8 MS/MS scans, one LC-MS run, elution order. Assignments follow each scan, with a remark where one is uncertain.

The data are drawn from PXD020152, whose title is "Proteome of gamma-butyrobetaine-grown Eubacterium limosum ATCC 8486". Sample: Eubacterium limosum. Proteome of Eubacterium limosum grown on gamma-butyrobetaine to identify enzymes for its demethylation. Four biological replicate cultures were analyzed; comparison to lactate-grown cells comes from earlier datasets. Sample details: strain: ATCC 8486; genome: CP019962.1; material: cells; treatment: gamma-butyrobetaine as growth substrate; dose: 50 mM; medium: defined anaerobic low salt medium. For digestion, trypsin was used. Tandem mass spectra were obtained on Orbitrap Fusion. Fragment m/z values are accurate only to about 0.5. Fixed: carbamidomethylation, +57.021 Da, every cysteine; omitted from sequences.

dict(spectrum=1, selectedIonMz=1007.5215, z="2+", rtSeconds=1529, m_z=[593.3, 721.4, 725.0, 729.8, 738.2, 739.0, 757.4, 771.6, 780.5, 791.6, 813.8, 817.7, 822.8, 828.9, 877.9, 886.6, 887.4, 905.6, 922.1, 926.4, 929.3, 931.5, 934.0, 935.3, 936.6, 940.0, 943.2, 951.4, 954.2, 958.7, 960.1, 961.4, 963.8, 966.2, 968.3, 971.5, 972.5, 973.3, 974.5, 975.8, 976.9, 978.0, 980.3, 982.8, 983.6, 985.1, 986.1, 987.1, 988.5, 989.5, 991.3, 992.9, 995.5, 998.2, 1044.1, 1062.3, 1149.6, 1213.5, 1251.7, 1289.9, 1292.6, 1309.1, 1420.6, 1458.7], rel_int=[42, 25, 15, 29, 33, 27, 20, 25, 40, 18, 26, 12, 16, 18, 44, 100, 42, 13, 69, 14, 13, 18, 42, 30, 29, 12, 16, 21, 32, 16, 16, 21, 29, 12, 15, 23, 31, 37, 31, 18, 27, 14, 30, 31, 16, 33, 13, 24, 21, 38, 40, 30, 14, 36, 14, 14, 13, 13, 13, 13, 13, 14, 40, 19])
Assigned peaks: none
Suggested sequence: no reliable match

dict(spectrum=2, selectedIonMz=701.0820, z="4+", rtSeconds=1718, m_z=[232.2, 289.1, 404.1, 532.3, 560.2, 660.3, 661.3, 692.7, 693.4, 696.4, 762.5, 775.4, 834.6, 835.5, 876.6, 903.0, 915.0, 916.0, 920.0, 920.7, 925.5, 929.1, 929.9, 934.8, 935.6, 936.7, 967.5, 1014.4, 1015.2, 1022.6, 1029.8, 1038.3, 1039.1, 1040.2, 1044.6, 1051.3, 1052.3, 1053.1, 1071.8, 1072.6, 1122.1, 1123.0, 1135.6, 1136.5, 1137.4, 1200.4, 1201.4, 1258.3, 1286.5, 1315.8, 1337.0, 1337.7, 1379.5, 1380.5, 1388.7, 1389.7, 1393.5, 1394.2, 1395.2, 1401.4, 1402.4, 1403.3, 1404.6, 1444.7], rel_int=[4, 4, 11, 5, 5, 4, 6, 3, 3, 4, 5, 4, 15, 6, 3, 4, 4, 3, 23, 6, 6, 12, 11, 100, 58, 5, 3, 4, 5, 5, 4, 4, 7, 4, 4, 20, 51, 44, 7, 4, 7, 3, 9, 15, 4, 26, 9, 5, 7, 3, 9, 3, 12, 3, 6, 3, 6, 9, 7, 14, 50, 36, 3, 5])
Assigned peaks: none
Suggested sequence: no peptide assigned

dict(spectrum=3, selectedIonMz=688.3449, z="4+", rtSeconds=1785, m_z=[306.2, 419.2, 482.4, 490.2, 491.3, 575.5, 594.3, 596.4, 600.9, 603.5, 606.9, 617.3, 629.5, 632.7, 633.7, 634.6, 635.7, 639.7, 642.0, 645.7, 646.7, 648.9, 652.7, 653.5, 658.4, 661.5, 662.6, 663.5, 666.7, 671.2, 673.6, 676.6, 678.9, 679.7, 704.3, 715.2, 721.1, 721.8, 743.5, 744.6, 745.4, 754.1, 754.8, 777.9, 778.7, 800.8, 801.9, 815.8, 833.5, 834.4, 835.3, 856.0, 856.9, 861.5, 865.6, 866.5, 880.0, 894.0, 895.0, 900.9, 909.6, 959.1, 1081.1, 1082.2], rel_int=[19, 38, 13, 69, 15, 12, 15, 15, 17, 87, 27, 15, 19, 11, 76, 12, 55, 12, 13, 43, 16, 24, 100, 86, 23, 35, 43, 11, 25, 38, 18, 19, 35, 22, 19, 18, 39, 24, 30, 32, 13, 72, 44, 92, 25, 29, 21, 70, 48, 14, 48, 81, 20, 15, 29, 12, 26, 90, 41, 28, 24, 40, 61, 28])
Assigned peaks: none
Suggested sequence: no reliable match

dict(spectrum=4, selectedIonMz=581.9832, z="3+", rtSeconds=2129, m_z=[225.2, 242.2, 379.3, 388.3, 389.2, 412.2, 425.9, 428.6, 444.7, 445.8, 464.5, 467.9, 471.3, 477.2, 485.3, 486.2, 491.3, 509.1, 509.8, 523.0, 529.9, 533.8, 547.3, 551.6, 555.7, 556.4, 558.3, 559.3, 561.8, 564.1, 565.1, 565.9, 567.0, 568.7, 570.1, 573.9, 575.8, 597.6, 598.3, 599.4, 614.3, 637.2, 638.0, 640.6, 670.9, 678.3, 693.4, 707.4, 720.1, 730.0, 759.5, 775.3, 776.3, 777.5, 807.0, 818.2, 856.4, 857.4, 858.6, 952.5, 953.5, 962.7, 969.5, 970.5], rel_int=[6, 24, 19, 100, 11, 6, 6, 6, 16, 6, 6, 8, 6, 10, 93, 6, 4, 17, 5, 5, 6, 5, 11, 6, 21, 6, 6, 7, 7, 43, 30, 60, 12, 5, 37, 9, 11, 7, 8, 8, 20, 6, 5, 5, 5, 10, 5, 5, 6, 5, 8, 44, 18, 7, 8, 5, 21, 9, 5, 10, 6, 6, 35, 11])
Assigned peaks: none
Suggested sequence: none found

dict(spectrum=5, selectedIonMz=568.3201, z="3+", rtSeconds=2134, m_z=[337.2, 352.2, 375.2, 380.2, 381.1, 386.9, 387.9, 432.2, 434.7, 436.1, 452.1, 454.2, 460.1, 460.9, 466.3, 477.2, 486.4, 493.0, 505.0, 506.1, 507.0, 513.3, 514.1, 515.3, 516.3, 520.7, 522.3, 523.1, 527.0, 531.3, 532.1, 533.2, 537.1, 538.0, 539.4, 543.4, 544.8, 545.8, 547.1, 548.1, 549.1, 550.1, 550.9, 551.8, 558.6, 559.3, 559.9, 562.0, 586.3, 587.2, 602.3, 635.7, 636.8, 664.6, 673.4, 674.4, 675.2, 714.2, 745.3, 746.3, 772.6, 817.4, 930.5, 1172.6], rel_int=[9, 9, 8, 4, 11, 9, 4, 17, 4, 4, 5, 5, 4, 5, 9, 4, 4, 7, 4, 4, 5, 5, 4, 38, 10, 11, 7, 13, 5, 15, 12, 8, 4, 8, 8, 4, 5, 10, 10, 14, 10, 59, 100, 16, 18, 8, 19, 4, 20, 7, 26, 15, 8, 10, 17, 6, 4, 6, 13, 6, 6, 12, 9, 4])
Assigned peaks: none
Suggested sequence: not identified

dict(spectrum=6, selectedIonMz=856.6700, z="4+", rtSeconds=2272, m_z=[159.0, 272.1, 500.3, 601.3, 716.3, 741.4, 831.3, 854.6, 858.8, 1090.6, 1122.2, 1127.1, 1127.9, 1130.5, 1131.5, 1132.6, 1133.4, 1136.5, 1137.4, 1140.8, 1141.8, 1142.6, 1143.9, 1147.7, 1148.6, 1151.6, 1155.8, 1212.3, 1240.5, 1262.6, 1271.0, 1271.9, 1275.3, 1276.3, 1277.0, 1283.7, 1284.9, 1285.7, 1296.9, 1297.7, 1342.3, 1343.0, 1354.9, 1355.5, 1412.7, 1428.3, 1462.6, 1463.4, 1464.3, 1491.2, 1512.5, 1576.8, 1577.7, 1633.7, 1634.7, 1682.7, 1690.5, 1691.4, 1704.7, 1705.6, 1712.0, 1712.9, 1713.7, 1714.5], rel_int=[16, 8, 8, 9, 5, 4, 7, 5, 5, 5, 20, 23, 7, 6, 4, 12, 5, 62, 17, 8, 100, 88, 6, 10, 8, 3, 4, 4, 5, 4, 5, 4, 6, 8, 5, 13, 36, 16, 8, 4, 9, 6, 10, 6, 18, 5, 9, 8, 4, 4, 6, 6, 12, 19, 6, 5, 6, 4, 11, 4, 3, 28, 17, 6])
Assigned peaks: none
Suggested sequence: no reliable match

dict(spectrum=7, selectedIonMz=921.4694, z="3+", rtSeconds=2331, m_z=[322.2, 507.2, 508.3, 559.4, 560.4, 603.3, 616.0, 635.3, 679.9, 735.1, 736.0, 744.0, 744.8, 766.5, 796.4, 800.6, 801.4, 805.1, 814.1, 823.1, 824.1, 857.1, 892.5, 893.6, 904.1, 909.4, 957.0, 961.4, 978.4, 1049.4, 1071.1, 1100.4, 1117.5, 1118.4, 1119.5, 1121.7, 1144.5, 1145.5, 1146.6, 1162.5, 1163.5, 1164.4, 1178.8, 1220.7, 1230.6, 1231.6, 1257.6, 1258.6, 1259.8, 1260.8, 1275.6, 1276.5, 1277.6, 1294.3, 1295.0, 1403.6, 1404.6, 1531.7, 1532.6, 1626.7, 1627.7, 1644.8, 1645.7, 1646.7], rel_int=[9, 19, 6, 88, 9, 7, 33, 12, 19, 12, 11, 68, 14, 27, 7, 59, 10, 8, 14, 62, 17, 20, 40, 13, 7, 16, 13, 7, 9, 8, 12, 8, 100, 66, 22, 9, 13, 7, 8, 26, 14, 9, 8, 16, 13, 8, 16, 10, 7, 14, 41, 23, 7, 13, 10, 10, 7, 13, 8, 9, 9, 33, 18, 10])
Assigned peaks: none
Suggested sequence: none found

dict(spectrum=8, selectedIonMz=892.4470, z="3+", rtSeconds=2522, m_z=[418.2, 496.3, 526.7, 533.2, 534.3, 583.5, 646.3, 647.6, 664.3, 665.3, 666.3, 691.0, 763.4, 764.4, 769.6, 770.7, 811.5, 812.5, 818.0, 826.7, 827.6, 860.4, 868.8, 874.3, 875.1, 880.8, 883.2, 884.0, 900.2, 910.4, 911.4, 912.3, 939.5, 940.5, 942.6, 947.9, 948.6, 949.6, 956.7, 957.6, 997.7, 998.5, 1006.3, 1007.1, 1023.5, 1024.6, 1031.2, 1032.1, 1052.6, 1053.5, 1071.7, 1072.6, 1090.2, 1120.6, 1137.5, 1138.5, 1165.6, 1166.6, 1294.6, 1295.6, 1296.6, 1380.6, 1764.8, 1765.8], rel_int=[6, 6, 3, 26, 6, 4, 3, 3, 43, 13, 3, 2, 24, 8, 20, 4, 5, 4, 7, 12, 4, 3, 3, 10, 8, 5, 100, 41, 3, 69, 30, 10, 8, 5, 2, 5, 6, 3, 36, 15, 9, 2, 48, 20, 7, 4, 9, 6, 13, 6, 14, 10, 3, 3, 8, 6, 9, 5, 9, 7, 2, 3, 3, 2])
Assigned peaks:
- 418.2: y3
- 533.2: y4
- 763.4: y6
- 910.4: y7
- 1023.5: y8
- 1137.5: y9
- 1380.6: y11
- 691.0: y11++
- 1090.2: y18++
- 496.3: b5
- 811.5: b8
- 939.5: b9
- 1052.6: b10
- 1165.6: b11
- 583.5: b11++
- 1294.6: b12
- 769.6: b14++
- 826.7: b15++
- 1764.8: b16
- 883.2: b16++
- 956.7: b17++
- 1071.7: b19++
- 664.3: b7 or y5
- 874.3: b16-H2O++ or b16-NH3++
- 1006.3: b18++ or y16++
- 534.3: y4 iso1
- 764.4: y6 iso1
- 911.4: y7 iso1
- 940.5: b9 iso1
- 1053.5: b10 iso1
- 1138.5: y9 iso1
- 1166.6: b11 iso1
- 1295.6: b12 iso1
- 1765.8: b16 iso1
Suggested sequence: IPGDLPAFQILENENIFVMDQDR picked at isotope +1
ID confidence: high, 90%
Elemental formula: C119H184N30O38S; Cleavages seen: 12 of 22